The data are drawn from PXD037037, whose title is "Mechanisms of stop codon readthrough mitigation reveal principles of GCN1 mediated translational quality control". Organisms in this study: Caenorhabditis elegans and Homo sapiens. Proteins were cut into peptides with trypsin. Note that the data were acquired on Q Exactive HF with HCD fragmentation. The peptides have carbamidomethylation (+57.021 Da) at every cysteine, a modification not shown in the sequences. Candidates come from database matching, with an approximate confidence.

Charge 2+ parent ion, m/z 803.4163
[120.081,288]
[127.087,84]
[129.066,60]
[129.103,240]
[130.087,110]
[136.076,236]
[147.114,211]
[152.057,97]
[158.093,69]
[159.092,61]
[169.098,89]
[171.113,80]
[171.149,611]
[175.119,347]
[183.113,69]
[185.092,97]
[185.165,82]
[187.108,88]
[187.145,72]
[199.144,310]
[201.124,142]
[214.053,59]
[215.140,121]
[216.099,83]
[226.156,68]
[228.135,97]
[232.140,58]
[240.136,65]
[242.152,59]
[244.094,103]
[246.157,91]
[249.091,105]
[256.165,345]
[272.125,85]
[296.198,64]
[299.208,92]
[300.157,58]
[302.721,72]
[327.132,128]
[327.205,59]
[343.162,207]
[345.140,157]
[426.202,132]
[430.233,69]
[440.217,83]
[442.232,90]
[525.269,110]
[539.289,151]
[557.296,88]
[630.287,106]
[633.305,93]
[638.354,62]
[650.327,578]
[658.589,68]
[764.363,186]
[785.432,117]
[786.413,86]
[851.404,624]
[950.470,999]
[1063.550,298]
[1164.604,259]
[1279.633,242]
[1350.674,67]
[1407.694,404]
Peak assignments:
mz,ion
175.119,y1 +R
650.327,y6
764.363,y7 +N
851.404,y8 +S
426.202,y8(2+)
950.470,y9 +V
1063.550,y10 +I
1164.604,y11 +T
1279.633,y12 +D
1350.674,y13 +A
1407.694,y14 +G
199.144,b2 +VV
256.165,b3 +G
327.205,b4 +A
442.232,b5 +D
158.093,y1-NH3
633.305,y6-NH3
525.269,b6-H2O
638.354,b7-H2O
171.149,a2
299.208,a4
129.066,GA internal
169.098,VS-H2O internal
187.108,VS internal
187.145,TI-CO internal
215.140,TI internal
228.135,VGA internal
244.094,GAD internal
343.162,VGAD internal
345.140,GADT internal
120.081,imm F
Best match: VVGADTIVSNPGSFSR
Match confidence: very high
Molecular formula: C69H112N20O24
Calculated mass: 1604.8158 Da
Intensity explained: 69%
Backbone bonds with an ion: 10 of 15
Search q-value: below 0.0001
Protein match: Probable DNA polymerase epsilon subunit 2 (pole-2, Q19196)
Order not fixed by the main ion series: P11-S15